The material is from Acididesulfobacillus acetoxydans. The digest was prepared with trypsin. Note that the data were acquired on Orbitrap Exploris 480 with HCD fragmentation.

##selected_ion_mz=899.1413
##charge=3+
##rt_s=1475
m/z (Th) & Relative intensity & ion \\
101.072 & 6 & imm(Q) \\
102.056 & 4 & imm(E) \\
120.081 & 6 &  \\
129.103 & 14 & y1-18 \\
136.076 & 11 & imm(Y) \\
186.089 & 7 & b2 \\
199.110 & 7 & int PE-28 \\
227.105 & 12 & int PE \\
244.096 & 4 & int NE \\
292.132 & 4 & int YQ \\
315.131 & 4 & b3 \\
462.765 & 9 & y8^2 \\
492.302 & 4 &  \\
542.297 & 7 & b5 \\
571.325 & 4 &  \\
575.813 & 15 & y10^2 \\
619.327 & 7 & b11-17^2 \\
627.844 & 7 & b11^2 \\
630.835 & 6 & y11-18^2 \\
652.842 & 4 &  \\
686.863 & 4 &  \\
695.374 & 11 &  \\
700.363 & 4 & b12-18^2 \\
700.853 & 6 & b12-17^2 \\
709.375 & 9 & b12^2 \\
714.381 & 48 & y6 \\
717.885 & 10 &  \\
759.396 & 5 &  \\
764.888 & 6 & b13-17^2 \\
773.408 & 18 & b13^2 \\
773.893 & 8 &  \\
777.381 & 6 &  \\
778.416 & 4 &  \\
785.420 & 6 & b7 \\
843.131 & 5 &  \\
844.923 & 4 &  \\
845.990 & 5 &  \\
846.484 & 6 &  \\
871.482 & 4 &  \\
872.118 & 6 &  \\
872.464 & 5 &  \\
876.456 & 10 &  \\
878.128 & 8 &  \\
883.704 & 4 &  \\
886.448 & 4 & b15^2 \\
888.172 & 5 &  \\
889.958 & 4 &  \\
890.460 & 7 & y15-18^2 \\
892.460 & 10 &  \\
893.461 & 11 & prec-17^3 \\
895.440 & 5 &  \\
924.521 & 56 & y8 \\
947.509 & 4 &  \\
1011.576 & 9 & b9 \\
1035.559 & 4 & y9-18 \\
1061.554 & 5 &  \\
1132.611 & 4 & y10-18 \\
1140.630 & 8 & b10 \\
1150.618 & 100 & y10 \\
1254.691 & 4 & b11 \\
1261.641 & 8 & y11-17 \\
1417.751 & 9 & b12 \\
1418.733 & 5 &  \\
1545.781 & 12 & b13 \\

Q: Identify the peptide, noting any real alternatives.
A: ANEKVKDIIENYQPEPLPQDVQK
Probability correct: 99%
Other contenders: none in contention